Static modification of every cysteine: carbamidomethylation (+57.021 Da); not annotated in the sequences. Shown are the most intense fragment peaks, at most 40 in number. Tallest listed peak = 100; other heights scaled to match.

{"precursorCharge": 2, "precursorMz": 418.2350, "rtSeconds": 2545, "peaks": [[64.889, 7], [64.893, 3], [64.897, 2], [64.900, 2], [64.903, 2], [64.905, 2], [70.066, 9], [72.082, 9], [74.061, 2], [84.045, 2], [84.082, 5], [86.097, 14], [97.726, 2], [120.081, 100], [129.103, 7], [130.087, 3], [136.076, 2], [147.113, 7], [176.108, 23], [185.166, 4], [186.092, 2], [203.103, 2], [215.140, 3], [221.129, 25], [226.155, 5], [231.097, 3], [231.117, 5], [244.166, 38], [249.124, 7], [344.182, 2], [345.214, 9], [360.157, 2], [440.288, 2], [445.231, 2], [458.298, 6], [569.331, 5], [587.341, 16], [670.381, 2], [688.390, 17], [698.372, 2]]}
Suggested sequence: FTEITPK
Confidence in the match: 0.99
Also possible: nothing close
Modifications: none | Elemental formula: C39H62N8O12 | Cleavages seen: 6 of 6 | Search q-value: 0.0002 | Source protein: Vitellogenin (NEMVEDRAFT_v1g205229, A7S177) | Organism: Nematostella vectensis | Order taken from the database: none
Fragment assignments:
imm(P)	70.066
imm(T)	74.061
imm(E-H2O)	84.045
imm(K-NH3)	84.082
imm(L/I)	86.097
imm(F)	120.081
y(1)-H2O	129.103
y(1)-NH3	130.087
y(1)	147.113
int TE-CO	203.103
int IT	215.140
a(2)	221.129
y(2)-H2O	226.155
int TE	231.097
y(2)	244.166
b(2)	249.124
int TEI	344.182
y(3)	345.214
b(3)-H2O	360.157
y(4)-H2O	440.288
int TEIT	445.231
y(4)	458.298
y(5)-H2O	569.331
y(5)	587.341
y(6)-H2O	670.381
y(6)	688.390

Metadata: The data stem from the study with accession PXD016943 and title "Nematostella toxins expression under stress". organism=Nematostella vectensis. The sample: material: whole polyps (3 females pooled); strain: North Carolina population; treatment: control (20 °C, normal conditions). Digestion: trypsin. Instrument used: Q Exactive. Fragmentation used: HCD.